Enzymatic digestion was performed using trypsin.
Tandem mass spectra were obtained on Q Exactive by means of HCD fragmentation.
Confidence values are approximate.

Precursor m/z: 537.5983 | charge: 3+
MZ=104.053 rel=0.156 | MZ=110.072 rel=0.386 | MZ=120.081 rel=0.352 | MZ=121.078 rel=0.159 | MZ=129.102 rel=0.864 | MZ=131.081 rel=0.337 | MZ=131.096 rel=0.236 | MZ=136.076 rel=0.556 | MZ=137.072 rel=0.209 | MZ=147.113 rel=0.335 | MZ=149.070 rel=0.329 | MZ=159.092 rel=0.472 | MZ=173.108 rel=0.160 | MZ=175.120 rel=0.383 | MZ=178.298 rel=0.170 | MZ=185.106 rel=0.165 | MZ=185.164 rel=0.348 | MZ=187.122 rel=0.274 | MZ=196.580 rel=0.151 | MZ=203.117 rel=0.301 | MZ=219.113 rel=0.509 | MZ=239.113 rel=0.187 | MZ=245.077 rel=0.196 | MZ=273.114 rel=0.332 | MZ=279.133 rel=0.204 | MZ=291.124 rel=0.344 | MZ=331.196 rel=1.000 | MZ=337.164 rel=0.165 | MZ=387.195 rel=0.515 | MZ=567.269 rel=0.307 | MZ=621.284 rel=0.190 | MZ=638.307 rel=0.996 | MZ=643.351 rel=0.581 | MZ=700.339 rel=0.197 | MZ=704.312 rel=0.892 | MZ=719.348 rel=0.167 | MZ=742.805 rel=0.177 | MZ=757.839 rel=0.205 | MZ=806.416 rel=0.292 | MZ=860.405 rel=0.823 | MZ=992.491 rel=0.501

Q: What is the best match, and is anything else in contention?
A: QHAVMAIGVDEEPSK - 99%

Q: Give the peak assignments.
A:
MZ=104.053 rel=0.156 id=imm. M | MZ=110.072 rel=0.386 id=imm. H | MZ=120.081 rel=0.352 id=unknown | MZ=121.078 rel=0.159 id=unknown | MZ=129.102 rel=0.864 id=y1-H2O | MZ=131.081 rel=0.337 id=unknown | MZ=131.096 rel=0.236 id=unknown | MZ=136.076 rel=0.556 id=unknown | MZ=137.072 rel=0.209 id=unknown | MZ=147.113 rel=0.335 id=y1 | MZ=149.070 rel=0.329 id=unknown | MZ=159.092 rel=0.472 id=unknown | MZ=173.108 rel=0.160 id=unknown | MZ=175.120 rel=0.383 id=unknown | MZ=178.298 rel=0.170 id=unknown | MZ=185.106 rel=0.165 id=unknown | MZ=185.164 rel=0.348 id=unknown | MZ=187.122 rel=0.274 id=unknown | MZ=196.580 rel=0.151 id=unknown | MZ=203.117 rel=0.301 id=unknown | MZ=219.113 rel=0.509 id=unknown | MZ=239.113 rel=0.187 id=unknown | MZ=245.077 rel=0.196 id=unknown | MZ=273.114 rel=0.332 id=unknown | MZ=279.133 rel=0.204 id=unknown | MZ=291.124 rel=0.344 id=unknown | MZ=331.196 rel=1.000 id=y3 | MZ=337.164 rel=0.165 id=b3 | MZ=387.195 rel=0.515 id=unknown | MZ=567.269 rel=0.307 id=b5 | MZ=621.284 rel=0.190 id=b6-NH3 | MZ=638.307 rel=0.996 id=b6 | MZ=643.351 rel=0.581 id=unknown | MZ=700.339 rel=0.197 id=unknown | MZ=704.312 rel=0.892 id=y6 | MZ=719.348 rel=0.167 id=unknown | MZ=742.805 rel=0.177 id=unknown | MZ=757.839 rel=0.205 id=unknown | MZ=806.416 rel=0.292 id=unknown | MZ=860.405 rel=0.823 id=y8 | MZ=992.491 rel=0.501 id=unknown

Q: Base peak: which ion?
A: m/z 331.196, ion y3, the last 3 residues (PSK), charge 1+.

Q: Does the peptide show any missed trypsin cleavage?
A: Count: 0.

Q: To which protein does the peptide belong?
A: D-3-phosphoglycerate dehydrogenase (LOC112288750, A0A2K1JUU3), residues 611 to 625.